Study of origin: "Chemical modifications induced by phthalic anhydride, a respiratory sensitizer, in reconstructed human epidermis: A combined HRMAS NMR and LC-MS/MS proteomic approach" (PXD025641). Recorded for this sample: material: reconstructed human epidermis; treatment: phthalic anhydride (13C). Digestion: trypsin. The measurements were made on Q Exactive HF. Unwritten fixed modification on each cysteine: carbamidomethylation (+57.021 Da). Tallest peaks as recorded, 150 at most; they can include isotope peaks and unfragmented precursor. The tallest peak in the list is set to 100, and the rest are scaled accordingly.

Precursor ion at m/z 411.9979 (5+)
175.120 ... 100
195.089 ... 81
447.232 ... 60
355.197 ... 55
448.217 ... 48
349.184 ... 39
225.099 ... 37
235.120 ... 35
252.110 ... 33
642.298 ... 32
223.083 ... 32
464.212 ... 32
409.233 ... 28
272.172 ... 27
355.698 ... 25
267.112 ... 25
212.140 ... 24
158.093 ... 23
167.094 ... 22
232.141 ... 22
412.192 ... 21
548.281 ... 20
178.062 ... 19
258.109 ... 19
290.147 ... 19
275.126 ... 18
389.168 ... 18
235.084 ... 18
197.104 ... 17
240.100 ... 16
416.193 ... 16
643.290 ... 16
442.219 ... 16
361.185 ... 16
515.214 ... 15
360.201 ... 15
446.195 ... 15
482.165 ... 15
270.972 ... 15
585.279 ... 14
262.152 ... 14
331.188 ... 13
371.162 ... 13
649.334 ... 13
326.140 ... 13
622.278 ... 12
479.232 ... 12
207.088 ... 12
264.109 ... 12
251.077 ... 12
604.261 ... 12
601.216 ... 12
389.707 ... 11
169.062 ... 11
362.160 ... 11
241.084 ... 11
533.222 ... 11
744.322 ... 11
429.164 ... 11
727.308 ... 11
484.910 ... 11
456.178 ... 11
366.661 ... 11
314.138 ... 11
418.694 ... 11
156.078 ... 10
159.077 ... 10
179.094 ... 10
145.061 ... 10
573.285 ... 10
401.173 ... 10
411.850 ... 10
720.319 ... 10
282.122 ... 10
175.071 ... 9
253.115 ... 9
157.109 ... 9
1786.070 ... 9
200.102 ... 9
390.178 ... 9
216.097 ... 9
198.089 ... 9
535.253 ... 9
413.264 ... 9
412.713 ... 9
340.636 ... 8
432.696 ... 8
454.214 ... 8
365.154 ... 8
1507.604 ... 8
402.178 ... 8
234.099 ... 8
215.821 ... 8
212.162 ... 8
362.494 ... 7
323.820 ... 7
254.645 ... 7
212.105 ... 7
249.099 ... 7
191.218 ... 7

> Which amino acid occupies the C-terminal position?
Arginine, i.e. R.

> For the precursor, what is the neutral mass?
Neutral mass: 2054.953 Da; formula: (m/z − 1.00728) × 5.

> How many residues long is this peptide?
A total of 18 residues.

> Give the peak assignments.
175.12: y1 +R, 272.17: y2 +P, 409.23: y3 +H, 355.20: y6++ +GSR, 442.22: y11+++, 484.91: y12+++ +Q, 252.11: b2 +NH, 389.17: b3 +H, 195.09: b3++, 446.20: b4 +G, 533.22: b5 +S, 267.11: b5++, 604.26: b6 +A, 366.66: b7++ +Q, 157.11: y1-H2O, 158.09: y1-NH3, 234.10: b2-H2O, 235.08: b2-NH3, 371.16: b3-H2O, 429.16: b4-NH3, 515.21: b5-H2O, 258.11: b5-H2O++, 198.09: GSA-H2O internal, 216.10: GSA internal, 264.11: HGS-H2O internal, 282.12: HGS internal, 416.19: SRDG internal, 253.12: b2 isotope, 355.70: y6++ isotope

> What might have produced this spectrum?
{"NHHGSAQEQSRDGSRHPR": 0.99}

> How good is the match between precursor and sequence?
From the calculated m/z, 411.9971, an error of +1.9 ppm follows.

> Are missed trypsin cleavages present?
Yes: after R11 and R15 (2 in all).

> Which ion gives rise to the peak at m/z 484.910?
For m/z 484.910, the assignment is y12+++: the last 12 residues (QEQSRDGSRHPR), charge 3+.

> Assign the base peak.
Peak m/z 175.120 -> y1: the last residue (R), charge 1+.